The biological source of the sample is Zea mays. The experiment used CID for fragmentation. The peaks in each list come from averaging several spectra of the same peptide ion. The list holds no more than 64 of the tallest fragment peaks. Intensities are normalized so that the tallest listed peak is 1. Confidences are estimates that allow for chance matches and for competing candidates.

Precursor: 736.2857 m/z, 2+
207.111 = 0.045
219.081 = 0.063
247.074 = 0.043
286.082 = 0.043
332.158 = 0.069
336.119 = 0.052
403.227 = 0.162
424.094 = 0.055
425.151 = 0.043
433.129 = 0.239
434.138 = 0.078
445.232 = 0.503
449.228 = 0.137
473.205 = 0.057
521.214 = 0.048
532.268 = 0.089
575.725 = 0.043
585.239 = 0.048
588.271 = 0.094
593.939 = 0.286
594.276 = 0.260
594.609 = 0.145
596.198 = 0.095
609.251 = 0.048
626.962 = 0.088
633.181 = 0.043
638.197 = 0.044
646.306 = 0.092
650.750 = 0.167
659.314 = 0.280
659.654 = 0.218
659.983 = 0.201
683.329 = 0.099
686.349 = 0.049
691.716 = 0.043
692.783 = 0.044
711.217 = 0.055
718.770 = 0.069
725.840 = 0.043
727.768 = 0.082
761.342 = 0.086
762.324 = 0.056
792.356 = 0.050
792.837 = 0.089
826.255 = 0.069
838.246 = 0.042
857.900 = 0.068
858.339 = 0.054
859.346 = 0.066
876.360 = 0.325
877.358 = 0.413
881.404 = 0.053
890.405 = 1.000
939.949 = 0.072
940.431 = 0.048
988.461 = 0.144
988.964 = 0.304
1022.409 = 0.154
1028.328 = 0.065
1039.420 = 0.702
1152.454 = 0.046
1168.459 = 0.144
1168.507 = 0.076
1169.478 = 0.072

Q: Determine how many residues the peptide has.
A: 13 residues long.

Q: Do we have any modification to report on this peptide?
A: Nope.

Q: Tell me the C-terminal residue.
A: Lysine, K.

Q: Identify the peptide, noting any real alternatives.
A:
* GDMEYDDNSPNSK [0.99]

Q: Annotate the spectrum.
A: 445.232 -> y4 | 532.268 -> y5 | 646.306 -> y6 | 761.342 -> y7 | 876.360 -> y8 | 1039.420 -> y9 | 1168.459 -> y10 | 433.129 -> b4 | 596.198 -> b5 | 711.217 -> b6 | 826.255 -> b7 | 858.339 -> y8-H2O | 859.346 -> y8-NH3 | 1022.409 -> y9-NH3 | 575.725 -> y10-H2O++ | 286.082 -> b3-H2O | 727.768 -> prec-NH3++ | 434.138 -> b4 M+1 | 1169.478 -> y10 M+1

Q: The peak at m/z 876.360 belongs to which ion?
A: m/z 876.360 = y8; the last 8 residues (DDNSPNSK), charge 1+.

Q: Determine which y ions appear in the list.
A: y4, y5, y6, y7, y8, y9 and y10.

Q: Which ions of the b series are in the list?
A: b4, b5, b6 and b7.